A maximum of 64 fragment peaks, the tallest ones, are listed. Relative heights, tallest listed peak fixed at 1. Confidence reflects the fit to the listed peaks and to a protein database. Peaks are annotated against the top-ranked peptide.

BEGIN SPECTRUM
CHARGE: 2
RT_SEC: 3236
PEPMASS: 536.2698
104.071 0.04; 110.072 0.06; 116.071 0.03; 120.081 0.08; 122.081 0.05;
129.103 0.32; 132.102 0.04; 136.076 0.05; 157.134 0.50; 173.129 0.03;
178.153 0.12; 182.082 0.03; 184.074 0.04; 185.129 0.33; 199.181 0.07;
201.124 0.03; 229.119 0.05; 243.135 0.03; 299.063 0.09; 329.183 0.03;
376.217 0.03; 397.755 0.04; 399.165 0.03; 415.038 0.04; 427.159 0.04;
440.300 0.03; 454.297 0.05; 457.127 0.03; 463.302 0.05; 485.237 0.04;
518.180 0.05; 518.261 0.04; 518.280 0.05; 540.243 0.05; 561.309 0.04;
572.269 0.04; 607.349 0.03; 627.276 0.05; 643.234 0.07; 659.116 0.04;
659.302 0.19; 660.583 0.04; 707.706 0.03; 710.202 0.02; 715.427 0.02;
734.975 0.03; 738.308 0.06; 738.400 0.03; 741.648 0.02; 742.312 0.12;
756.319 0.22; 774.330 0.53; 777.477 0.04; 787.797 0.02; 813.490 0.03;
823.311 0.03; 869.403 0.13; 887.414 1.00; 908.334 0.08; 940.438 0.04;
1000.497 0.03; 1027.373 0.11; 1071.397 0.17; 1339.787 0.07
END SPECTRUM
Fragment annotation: y1 at 132.102, y4 at 485.237, y5 at 572.269, y6 at 659.302, y7 at 774.330, y8 at 887.414, y9 at 1000.497, b2 at 185.129, b9 at 940.438, y2-H2O at 243.135, y7-H2O at 756.319, y8-H2O at 869.403, a2 at 157.134, int. LD-CO at 201.124, int. LD at 229.119, int. SSHS at 399.165, int. DSSH at 427.159, H immonium at 110.072
Candidates:
#1 ALLDSSHSEL: confident, 99%
Calculated monoisotopic mass: 1070.5244 Da | Precursor mass error: +0.6 ppm | Share of listed intensity explained: 56% | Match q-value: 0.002 | Protein: Protein PML (PML, P29590) | Measured neutral mass: 1070.525 Da

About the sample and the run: Derived from Homo sapiens. Recorded for this sample: strain: HCT116; material: colon cancer cells. Measurement was carried out with no protease digestion. Note that the instrument was Orbitrap Fusion Lumos.